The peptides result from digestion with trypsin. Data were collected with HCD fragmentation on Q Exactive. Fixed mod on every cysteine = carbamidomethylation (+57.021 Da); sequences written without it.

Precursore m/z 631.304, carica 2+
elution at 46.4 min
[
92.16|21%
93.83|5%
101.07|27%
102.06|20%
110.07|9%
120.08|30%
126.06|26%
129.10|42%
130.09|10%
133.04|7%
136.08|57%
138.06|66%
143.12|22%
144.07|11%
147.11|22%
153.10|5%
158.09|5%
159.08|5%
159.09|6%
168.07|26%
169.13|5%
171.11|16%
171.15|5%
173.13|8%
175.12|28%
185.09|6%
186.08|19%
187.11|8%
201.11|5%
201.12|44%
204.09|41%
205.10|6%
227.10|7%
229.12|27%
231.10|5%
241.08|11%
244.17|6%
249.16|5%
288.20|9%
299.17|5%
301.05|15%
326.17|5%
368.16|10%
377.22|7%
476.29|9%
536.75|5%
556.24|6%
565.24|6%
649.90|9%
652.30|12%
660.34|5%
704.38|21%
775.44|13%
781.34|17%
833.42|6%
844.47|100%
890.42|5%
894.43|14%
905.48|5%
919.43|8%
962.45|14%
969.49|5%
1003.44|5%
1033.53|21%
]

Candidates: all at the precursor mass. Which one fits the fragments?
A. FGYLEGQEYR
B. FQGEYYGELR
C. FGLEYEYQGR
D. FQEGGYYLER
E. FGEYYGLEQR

Result: A, FGYLEGQEYR. For the b and y ions, the match counts are 6 for A, 2 for B, 3 for C, 1 for D and 2 for E.

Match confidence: 0.99
Fragment assignments:
175.12,y1
652.30,y5
781.34,y6
894.43,y7
205.10,b2
368.16,b3
158.09,y1-17
101.07,immonium Q
102.06,immonium E
120.08,immonium F
136.08,immonium Y
Apparently also in the isolation window: VEEEGEIVMVK, 2+, precursor 631.32. Ions: y1 147.11, b2 229.12, y3 377.22, y4 476.29, y7 775.44, y9 1033.53